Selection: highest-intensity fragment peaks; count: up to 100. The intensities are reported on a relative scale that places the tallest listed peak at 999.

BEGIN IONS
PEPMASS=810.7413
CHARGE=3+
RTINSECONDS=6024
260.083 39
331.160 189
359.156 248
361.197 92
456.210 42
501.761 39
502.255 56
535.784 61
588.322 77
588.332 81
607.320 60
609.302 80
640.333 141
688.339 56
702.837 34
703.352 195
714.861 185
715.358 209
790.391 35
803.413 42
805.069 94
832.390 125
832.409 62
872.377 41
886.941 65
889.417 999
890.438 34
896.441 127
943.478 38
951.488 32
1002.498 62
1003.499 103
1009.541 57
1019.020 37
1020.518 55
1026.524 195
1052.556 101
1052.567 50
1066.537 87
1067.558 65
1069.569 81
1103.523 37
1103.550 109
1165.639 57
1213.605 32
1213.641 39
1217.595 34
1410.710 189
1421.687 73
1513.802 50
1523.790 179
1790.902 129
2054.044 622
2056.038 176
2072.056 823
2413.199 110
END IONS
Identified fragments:
y2	361.197
y4	588.322
y5	703.352
y6	832.390
y7	889.417
y8	1002.498
y8^2	501.761
y9	1103.550
y10	1217.595
y10^2	609.302
y12	1421.687
y14^2	803.413
y16	1790.902
y19	2072.056
b3	260.083
b4	359.156
b5	456.210
b7	640.333
b10	896.441
b11	1009.541
b12	1066.537
b13	1213.605
y7-NH3	872.377
y12-NH3^2	702.837
y16-H2O^2	886.941
y17-H2O^2	943.478
y19-H2O	2054.044
b15-H2O	1410.710
b16-H2O	1523.790
a4	331.160
p-NH3^3	805.069
Ranking: {"N(deam)SGVPALGQALGFNTIGEDLNWR": 0.95}
Theoretical neutral mass: 2429.1975 Da; Explained intensity: 72%; Backbone bonds with an ion: 16 of 22; Neutral mass: 2429.202 Da

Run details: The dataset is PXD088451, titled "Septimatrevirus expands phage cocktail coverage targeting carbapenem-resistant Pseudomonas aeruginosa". Digestion was done with trypsin. Measured on timsTOF HT.